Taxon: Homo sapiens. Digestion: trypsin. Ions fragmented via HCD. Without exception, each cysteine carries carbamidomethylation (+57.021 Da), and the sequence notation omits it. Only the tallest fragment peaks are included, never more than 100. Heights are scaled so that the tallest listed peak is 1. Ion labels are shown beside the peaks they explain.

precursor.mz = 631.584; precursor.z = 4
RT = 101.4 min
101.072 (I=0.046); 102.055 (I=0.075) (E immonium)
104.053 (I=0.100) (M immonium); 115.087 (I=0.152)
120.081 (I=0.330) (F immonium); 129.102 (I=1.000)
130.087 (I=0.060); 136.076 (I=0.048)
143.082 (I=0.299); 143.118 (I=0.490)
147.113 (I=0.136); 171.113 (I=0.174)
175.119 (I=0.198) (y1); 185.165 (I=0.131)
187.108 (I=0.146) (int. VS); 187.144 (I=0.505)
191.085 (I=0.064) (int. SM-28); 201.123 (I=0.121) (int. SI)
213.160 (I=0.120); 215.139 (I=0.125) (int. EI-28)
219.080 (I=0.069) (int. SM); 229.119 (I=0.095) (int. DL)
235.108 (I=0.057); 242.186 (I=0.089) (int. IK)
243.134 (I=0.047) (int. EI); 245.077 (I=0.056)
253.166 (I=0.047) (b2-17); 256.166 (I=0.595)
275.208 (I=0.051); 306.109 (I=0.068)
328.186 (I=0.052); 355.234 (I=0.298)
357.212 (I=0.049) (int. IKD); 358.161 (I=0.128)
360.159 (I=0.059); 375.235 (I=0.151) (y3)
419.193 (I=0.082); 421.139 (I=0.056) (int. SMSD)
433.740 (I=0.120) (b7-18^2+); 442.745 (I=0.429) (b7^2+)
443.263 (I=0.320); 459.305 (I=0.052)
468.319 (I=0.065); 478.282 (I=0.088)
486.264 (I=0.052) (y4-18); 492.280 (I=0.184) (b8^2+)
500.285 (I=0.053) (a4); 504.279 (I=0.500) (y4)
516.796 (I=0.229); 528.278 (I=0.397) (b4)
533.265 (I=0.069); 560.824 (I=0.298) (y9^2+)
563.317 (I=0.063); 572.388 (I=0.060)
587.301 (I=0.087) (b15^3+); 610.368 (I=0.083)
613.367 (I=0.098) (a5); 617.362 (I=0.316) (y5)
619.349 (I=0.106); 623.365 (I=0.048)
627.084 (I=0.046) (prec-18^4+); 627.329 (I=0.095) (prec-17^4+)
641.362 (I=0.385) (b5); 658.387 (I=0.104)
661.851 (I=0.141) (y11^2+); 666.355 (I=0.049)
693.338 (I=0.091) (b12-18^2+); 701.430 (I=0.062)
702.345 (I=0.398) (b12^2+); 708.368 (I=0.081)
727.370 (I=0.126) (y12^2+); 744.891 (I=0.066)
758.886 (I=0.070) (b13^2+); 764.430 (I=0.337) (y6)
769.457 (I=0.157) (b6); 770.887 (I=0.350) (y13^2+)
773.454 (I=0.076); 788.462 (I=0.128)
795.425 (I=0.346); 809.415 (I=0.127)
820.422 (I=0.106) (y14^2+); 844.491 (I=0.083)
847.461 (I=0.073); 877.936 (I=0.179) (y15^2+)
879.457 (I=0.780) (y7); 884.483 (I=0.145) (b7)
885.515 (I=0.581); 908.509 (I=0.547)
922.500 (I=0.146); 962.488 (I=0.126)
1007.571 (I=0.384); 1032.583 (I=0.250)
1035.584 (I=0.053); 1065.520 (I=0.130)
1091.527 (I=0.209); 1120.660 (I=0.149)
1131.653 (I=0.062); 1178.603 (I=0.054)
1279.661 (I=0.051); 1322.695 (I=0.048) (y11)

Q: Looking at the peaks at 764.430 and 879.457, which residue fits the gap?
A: The gap comes to 115.027. The residue that fits is aspartate (D), residue mass 115.027.

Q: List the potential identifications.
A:
  LREEIKDVSMSDLKDFLESIR (almost certain, 99%)

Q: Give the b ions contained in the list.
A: b4, b5, b6, b7, b8, b12, b13 and b15.

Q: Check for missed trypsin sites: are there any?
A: The peptide has 3, after R2, K6 and K14.

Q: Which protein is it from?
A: Exocyst complex component 6B (EXOC6B, Q9Y2D4), residues 190 to 210.